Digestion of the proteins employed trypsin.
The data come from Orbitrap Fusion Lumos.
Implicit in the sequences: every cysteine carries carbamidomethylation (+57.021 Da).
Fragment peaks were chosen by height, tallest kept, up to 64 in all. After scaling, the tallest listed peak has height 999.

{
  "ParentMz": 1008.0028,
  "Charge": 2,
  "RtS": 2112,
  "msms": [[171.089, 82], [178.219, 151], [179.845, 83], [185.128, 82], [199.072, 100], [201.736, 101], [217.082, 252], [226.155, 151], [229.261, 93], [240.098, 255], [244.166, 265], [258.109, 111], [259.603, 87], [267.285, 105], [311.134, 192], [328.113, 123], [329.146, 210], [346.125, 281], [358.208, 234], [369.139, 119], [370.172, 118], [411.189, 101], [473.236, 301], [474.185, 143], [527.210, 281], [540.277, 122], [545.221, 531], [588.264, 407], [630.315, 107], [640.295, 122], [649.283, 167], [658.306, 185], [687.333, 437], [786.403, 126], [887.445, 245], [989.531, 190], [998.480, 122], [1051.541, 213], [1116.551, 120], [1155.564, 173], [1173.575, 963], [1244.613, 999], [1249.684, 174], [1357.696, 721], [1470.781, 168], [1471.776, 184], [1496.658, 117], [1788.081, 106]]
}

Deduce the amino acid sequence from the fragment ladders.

For the precursor at m/z 1008.0028 in charge state 2+, the neutral mass is 2013.991 Da.

y ions read from the C-terminal end; the starting point is water plus a proton (19.018):
y2 244.166: +225.148 = possibly K + P
y3 358.208: +114.042 = N
y4 473.236: +115.028 = D
y5 588.264: +115.028 = D
y6 687.333: +99.069 = V
y7 786.403: +99.070 = V
y8 887.445: +101.042 = T
y10 1116.551: +229.106 = possibly Q + T
y11 1173.575: +57.024 = G
y12 1244.613: +71.038 = A
y13 1357.696: +113.083 = L/I
y14 1470.781: +113.085 = L/I
From the final y ion to the full peptide (MH+): 544.22 = a gap that this step does not resolve

b series | from N-terminus | start H+ (1.007):
b2 217.082: +216.075 = possibly D + T, or E + S
b3 346.125: +129.043 = E
b4 474.185: +128.060 = Q
b5 545.221: +71.036 = A
b6 658.306: +113.085 = L/I

These steps get as far as [216.075 Da]EQALLAG[229.106 Da]TVVDDN[225.148 Da], leaving the gaps open. Read L as L or I.

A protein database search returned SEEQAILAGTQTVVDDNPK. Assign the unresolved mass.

216.075: SE, 216.075 by calculation
229.106: TQ, 229.106 by calculation
225.148: PK, 225.148 by calculation
Peptide mass: 2013.985 Da (calculated).

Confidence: secure, 99%
Peaks accounted for: 185.128 internal-AI | 199.072 b2-18 | 217.082 b2 | 226.155 y2-18 | 240.098 internal-EQ-18 | 244.166 y2 | 258.109 internal-EQ | 311.134 internal-EQA-18 | 328.113 b3-18 | 329.146 internal-EQA | 346.125 b3 | 358.208 y3 | 473.236 y4 | 474.185 b4 | 527.210 b5-18 | 545.221 b5 | 588.264 y5 | 630.315 a6 | 640.295 b6-18 | 658.306 b6 | 687.333 y6 | 786.403 y7 | 887.445 y8 | 998.480 y9-17 | 1116.551 y10 | 1155.564 y11-18 | 1173.575 y11 | 1244.613 y12 | 1357.696 y13 | 1470.781 y14 | 1471.776 y14 isotope